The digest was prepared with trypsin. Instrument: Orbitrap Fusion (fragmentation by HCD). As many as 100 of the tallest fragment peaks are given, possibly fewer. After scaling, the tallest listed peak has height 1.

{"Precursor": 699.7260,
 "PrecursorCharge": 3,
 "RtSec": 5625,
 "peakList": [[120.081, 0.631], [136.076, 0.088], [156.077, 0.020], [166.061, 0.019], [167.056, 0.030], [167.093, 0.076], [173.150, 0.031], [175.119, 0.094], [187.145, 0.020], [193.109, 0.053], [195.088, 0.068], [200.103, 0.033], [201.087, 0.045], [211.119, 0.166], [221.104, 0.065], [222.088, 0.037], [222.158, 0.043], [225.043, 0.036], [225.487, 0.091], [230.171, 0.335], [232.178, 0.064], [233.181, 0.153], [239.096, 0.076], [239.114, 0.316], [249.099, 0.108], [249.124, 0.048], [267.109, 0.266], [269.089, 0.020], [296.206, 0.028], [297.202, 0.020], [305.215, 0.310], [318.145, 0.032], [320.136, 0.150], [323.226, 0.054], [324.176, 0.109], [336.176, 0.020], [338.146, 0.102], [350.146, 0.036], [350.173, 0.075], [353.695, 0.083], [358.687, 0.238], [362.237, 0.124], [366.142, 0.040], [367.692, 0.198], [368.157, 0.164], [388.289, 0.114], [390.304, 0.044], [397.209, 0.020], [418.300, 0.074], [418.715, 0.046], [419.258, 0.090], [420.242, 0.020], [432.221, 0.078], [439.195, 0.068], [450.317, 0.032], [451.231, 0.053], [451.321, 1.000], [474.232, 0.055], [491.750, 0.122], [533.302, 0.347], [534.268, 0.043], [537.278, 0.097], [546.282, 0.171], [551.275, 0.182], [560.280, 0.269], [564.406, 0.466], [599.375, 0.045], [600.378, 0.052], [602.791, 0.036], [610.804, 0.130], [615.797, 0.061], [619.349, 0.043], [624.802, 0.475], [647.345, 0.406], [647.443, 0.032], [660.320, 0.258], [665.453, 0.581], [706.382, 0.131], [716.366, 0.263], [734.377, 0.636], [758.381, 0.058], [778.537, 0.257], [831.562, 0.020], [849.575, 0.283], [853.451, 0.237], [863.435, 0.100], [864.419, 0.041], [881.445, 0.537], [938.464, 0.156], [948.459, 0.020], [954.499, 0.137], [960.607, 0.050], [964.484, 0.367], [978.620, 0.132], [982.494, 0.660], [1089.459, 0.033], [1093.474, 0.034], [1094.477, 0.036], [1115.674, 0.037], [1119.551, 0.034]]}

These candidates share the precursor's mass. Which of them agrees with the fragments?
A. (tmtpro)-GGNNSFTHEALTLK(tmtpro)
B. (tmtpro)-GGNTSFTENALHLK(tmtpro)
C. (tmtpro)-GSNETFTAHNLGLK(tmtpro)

The peptide is (tmtpro)-GGNNSFTHEALTLK(tmtpro) (A). Matching b and y ions: 18 for A, 5 for B and 3 for C.

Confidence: confident
Peaks accounted for: 451.321 = y1, 982.494 = b7, 734.377 = b5, 120.081 = immonium F, 665.453 = y3, 881.445 = b6, 624.802 = b9++, 564.406 = y2, 647.345 = b4, 964.484 = b7-H2O, 533.302 = b3, 239.114 = internal TH, 305.215 = tag ion, 849.575 = y5, 560.280 = b8++, 267.109 = internal HE, 716.366 = b5-H2O, 660.320 = b10++, 778.537 = y4, 853.451 = a6, 551.275 = b8-H2O++, 211.119 = internal TH-CO, 368.157 = internal THE, 320.136 = internal HEA-H2O, 954.499 = a7, 978.620 = y6, 706.382 = a5, 362.237 = b1, 249.099 = internal HE-H2O, 338.146 = internal HEA, 863.435 = b6-H2O, 419.258 = b2, 439.195 = internal THEA, 221.104 = internal TH-H2O, 615.797 = b9-H2O++, 758.381 = b12-H2O++, 451.231 = internal HEAL, 960.607 = y6-H2O, 249.124 = internal FT, 201.087 = internal EA, 619.349 = a4, 864.419 = b6-NH3, 1115.674 = y7, 350.146 = internal THE-H2O, 1119.551 = b8, 647.443 = y3-H2O, 831.562 = y5-H2O